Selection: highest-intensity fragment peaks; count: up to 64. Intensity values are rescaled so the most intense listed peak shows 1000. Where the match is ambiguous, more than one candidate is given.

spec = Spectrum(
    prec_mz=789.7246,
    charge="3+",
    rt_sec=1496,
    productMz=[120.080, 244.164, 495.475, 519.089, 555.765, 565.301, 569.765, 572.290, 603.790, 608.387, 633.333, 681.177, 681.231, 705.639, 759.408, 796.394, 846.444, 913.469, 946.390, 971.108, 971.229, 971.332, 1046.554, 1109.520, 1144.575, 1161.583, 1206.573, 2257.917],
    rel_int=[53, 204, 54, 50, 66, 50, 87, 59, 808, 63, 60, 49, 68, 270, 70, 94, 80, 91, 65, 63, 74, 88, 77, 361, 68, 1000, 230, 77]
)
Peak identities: y2 (244.16) | y6 (633.33) | y7 (796.39) | y10 (1109.52) | y11 (1206.57) | y11 2+ (603.79) | b7 (759.41) | b8 (846.44) | b10 (1046.55) | b11 (1161.58) | b11-H2O 2+ (572.29) | imm F (120.08)
Candidates, best first: {"FTGTRPVSISDPPSEYGNFAPK": "probable"}
Chemical formula: C107H159N27O34
Calculated monoisotopic mass: 2366.1543 Da
Mass error: -1.0 ppm
Matched intensity: 71%
Bond coverage: 8 of 21
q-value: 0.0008
Source protein: Uncharacterized protein (SS50377_12152, V6LU39)
Residues: 233-254
Organism: Spironucleus salmonicida
Measured neutral mass: 2366.152 Da
Order not shown by the fragments: F1-V7, I9-S10, P13-E15, G17-A20, P21-K22

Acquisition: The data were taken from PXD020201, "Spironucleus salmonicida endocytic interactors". Organism(s): Spironucleus salmonicida. Conditions of this sample: extract: native anti-HA co-immunoprecipitation eluate. Protein cleavage by trypsin. Measured on Orbitrap Fusion Lumos.